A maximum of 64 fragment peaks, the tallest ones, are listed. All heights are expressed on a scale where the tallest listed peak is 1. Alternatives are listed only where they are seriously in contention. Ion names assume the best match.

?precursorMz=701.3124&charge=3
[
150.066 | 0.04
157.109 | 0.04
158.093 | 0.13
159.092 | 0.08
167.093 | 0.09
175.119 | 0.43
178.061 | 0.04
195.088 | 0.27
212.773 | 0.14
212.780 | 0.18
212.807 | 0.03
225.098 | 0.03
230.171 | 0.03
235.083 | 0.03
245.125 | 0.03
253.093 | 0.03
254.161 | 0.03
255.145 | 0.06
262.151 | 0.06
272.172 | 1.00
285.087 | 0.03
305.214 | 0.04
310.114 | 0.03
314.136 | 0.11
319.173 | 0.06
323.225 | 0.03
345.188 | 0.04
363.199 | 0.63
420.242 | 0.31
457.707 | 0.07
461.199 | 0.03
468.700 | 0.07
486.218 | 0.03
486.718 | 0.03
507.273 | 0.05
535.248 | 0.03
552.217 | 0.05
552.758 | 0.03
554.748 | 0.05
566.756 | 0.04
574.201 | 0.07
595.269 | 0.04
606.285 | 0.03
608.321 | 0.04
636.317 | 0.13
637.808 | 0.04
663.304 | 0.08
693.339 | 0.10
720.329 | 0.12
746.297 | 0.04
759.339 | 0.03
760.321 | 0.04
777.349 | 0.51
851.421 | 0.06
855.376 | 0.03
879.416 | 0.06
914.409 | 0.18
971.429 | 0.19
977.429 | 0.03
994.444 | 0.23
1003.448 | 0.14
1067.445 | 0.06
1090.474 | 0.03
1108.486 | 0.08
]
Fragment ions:
y1-H2O: 157.109
y1-NH3: 158.093
imm W: 159.092
int HG-CO: 167.093
y1: 175.119
int HG: 195.088
int DH-CO: 225.098
y2-NH3: 245.125
int DH: 253.093
y2: 262.151
tag ion: 305.214
int DHG: 310.114
y3-H2O: 345.188
y3: 363.199
b1: 420.242
y10^2+: 457.707
y4-NH3: 461.199
y11^2+: 486.218
y11^2+ iso1: 486.718
b2: 507.273
y5: 535.248
y12^2+: 554.748
y6: 606.285
a3: 608.321
b3: 636.317
y7: 663.304
b4: 693.339
y8: 720.329
y9-H2O: 759.339
y9-NH3: 760.321
y9: 777.349
a5: 851.421
b5: 879.416
y10: 914.409
y11: 971.429
b6: 994.444
y12-H2O: 1090.474
y12: 1108.486
First choice: [TMTpro]-DSEGWDHGHGGGAGDTSR - 99%
Modified residues: a TMTpro tag on the N-terminus; Precursor mass error: -0.8 ppm; Bonds covered: 16 of 17; Order not shown by the fragments: G14-D15

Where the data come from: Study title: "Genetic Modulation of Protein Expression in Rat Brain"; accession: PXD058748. The sample analysed here came from Rattus norvegicus. Sample details: material: whole brain. Digested with trypsin. Instrument and fragmentation method: Orbitrap Fusion, HCD.